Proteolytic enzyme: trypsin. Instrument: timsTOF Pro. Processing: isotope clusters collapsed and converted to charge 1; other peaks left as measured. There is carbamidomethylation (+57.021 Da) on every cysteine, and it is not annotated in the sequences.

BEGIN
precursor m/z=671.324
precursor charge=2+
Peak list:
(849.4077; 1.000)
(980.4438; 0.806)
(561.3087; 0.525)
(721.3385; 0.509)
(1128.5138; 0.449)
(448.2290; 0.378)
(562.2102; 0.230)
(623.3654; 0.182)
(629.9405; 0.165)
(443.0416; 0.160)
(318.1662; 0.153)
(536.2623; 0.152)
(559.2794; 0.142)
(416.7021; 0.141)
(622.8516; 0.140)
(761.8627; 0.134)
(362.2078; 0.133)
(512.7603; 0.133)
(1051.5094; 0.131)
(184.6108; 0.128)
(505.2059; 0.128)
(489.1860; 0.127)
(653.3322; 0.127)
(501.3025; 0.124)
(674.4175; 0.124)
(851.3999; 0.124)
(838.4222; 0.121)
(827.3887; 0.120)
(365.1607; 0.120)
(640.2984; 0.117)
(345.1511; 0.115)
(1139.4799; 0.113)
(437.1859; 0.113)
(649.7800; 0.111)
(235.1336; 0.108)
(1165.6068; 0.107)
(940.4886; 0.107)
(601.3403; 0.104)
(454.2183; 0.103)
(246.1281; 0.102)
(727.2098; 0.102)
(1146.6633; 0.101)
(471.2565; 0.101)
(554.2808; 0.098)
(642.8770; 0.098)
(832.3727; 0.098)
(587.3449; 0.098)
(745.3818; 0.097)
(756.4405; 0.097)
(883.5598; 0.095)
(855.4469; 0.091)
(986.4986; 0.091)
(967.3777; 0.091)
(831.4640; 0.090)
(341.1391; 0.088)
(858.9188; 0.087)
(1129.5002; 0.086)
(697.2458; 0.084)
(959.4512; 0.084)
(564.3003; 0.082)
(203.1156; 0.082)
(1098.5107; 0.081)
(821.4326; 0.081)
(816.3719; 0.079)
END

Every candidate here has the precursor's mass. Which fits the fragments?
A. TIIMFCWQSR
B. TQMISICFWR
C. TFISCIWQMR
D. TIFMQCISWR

D
How many b and y ions match? 0 for A, 0 for B, 2 for C and 6 for D.

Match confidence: 99%
Peaks accounted for: b3 at 362.2078 | y3 at 448.2290 | y4 at 561.3087 | y5 at 721.3385 | y6-17 at 832.3727 | y6 at 849.4077 | y7 at 980.4438